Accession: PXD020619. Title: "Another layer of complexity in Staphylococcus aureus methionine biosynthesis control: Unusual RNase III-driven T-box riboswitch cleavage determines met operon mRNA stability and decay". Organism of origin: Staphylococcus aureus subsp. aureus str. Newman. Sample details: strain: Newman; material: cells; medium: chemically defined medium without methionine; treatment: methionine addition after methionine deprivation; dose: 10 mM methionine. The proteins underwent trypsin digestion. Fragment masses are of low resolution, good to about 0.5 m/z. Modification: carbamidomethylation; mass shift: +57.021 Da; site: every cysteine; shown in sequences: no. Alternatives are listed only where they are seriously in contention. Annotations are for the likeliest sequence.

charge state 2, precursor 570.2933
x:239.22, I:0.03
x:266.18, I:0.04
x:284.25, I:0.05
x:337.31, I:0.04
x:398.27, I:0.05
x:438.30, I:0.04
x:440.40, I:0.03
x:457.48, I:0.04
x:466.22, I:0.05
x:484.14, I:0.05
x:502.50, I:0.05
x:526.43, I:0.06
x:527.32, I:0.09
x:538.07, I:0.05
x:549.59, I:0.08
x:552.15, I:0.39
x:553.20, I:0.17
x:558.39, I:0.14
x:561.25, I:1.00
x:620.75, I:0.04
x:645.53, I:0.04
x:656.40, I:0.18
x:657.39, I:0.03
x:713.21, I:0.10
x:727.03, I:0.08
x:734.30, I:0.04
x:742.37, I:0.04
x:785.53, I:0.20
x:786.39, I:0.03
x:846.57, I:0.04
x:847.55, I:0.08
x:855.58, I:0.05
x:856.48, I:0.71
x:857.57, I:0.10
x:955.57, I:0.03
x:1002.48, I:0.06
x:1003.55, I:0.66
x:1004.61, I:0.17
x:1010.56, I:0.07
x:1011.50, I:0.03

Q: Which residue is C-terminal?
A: It is arginine (R).

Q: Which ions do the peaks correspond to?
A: y3 = 398.27, y4 = 527.32, y5 = 656.40, y6 = 785.53, y7 = 856.48, y8 = 1003.55, y8^2+ = 502.50, b6 = 742.37, b8 = 955.57, b3-H2O = 337.31, b4-H2O = 466.22, precursor-H2O^2+ = 561.25, y5 isotope = 657.39, y6 isotope = 786.39, y7 isotope = 857.57, y8 isotope = 1004.61

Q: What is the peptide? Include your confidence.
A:
* K[Label:13C(6)15N(2)]FAEEENVR[Label:13C(6)15N(4)] - 99%

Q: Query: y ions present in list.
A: y3, y4, y5, y6, y7 and y8.